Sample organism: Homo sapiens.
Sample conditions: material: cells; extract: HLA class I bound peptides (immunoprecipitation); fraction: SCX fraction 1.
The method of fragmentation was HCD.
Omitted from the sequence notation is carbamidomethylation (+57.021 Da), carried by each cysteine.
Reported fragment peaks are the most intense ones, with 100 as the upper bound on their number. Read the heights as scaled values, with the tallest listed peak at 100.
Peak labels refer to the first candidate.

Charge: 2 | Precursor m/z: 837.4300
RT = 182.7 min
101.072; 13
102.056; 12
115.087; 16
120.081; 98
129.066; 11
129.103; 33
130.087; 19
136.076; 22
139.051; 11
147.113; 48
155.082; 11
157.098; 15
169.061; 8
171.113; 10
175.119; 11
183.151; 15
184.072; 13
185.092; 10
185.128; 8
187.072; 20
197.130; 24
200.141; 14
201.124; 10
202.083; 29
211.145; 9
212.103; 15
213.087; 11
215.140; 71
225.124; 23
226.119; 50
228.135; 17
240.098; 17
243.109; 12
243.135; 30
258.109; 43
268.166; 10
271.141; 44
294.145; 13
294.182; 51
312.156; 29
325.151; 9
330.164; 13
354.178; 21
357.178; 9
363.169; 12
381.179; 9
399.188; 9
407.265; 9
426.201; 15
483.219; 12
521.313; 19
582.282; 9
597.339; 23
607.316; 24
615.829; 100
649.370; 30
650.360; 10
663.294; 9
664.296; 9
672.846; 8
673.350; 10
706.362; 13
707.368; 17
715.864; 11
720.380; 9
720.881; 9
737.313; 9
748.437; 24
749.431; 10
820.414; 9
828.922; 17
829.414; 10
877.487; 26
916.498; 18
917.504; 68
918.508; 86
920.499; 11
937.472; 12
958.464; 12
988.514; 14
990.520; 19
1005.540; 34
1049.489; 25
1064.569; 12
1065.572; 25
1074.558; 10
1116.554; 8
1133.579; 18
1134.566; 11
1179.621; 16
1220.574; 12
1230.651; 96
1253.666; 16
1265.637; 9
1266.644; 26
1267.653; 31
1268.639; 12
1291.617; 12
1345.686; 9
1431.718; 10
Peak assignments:
615.829	y10(2+)
120.081	F immonium
1230.651	y10
215.140	a2
294.182	y2
226.119	internal PQ
147.113	y1
258.109	internal QE
1005.540	y8
129.103	y1-H2O
649.370	y5
243.135	b2
202.083	internal SN
312.156	b3-H2O
877.487	y7
748.437	y6
607.316	y10-NH3(2+)
225.124	b2-H2O
354.178	internal PQQ
130.087	y1-NH3
521.313	y4
707.368	y12-H2O(2+)
228.135	internal VQ
828.922	parent-NH3(2+)
240.098	internal QE-H2O
212.103	internal NP
426.201	b4-H2O
200.141	internal VQ-CO
988.514	y8-NH3
330.164	b3
101.072	Q immonium
184.072	internal SN-H2O
102.056	a1
483.219	internal PQQE
243.109	internal QN
201.124	internal LS
673.350	y11(2+)+i
1431.718	y12
407.265	y3
357.178	internal QEV
672.846	y11(2+)
Shortlist: {"Q[+0.9840]LSNPQQEVQNIFK": 0.99}
Molecular formula: C73H116N20O25
Calculated mass: 1672.8420 Da
From protein: AP-2 complex subunit alpha-2 (AP2A2, O94973)
Protein positions: 843-856
Order taken from the database: Q1-L2, P5-Q6